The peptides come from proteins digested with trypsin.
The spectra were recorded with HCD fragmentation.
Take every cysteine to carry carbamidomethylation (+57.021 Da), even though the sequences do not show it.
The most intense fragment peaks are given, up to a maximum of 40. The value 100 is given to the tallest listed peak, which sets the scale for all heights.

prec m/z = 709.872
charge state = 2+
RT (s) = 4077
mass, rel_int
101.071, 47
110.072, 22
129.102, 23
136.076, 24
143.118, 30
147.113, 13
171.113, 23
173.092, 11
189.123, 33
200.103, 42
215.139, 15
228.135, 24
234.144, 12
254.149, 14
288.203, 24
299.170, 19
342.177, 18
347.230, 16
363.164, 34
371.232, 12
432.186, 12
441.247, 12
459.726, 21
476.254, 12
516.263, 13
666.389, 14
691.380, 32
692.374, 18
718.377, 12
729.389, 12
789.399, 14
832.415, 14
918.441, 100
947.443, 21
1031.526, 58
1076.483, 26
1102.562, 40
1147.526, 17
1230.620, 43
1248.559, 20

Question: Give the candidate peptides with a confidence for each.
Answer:
* KEITTSEEIAQVA, probability 0.99

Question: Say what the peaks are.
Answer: [(101.071, "immonium Q"), (171.113, "y2-H2O"), (189.123, "y2"), (299.170, "y3-H2O"), (371.232, "b3"), (459.726, "b8++"), (516.263, "b9++"), (789.399, "b7"), (918.441, "b8"), (1031.526, "b9"), (1102.562, "b10"), (1230.620, "b11")]

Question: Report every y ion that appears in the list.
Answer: y2.

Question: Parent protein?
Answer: Heat shock protein 60, mitochondrial (HSP60, O74261, Candida albicans), residues 152 to 164.